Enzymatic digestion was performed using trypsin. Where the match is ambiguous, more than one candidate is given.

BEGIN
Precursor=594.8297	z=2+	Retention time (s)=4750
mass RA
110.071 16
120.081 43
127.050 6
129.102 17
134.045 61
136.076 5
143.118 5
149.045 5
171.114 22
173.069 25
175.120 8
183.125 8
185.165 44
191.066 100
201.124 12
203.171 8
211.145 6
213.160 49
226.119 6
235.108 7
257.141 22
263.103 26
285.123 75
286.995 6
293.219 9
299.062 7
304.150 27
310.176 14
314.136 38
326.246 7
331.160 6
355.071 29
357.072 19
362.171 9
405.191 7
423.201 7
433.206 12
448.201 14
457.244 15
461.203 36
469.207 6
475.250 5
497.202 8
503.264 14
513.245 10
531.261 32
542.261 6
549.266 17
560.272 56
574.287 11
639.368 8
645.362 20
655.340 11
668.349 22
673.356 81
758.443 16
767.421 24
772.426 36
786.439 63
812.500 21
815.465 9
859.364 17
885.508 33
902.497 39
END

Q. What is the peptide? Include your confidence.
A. IVLPTDFVIGD
Chance of being right: 0.99

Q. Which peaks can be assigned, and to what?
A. 120.08 immonium F, 134.05 y1, 185.17 a2, 191.07 y2, 213.16 b2, 304.15 y3, 314.14 internal PTD, 326.25 b3, 362.17 internal DFV, 461.20 internal PTDF, 560.27 internal PTDFV, 639.37 b6, 673.36 internal PTDFVI, 758.44 a7, 786.44 b7, 885.51 b8